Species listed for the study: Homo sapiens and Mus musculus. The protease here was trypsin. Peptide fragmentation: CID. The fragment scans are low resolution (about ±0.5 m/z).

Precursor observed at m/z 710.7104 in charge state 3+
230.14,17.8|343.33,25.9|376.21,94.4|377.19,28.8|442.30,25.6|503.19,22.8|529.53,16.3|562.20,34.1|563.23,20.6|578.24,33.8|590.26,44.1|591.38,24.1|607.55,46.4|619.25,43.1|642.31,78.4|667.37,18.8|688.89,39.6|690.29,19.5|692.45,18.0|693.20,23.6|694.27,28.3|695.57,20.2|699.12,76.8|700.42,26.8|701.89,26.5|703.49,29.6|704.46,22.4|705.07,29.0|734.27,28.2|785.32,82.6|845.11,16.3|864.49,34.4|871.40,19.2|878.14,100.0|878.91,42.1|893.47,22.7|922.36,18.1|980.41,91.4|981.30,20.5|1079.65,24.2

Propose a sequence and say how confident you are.
[TMT6plex]-DSASPPEQLELDGWK[TMT6plex]
Confidence: secure, 99%

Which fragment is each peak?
{"y1": 376.21, "y1 M+1": 377.19, "b3": 503.19, "y2": 562.20, "b9^2": 578.24, "b4": 590.26, "y3": 619.25, "b10^2": 642.31, "b11^2": 699.12, "y4": 734.27, "b13^2": 785.32, "b14^2": 878.14, "y14^2": 893.47}

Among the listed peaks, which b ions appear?
b3, b4, b9, b10, b11, b13 and b14.

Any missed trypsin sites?
No missed sites.

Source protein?
tRNA methyltransferase 10 homolog C (Trmt10c, Q3UFY8, Mus musculus), residues 49 to 63.